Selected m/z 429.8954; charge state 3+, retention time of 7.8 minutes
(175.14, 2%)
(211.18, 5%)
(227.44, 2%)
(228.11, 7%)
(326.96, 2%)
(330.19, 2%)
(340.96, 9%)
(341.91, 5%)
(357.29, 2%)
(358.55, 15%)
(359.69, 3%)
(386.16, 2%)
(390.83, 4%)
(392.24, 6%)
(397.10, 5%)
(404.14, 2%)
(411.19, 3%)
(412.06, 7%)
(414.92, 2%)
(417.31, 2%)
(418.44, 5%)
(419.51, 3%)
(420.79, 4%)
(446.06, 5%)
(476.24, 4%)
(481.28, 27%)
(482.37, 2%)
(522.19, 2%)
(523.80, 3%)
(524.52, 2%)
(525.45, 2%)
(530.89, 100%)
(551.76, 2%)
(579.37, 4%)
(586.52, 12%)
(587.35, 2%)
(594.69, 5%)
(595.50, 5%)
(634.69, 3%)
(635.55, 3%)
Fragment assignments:
ion	m/z
y(1)	175.14
b(2)	228.11
y(8)(2+)	481.28
y(9)(2+)	530.89
Candidates, best first:
- VQVANQTDKER, probability 0.98
Theoretical neutral mass: 1286.6579 Da; Error: +5.0 ppm; Cleavages seen: 3 of 10

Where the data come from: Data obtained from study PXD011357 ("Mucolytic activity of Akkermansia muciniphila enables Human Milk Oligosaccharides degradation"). Source organism: Akkermansia muciniphila ATCC BAA-835. Peptides were generated by digestion with trypsin. Mass spectrometer LTQ Orbitrap, fragmentation CID. MS2 resolution: low (0.5 m/z tolerance).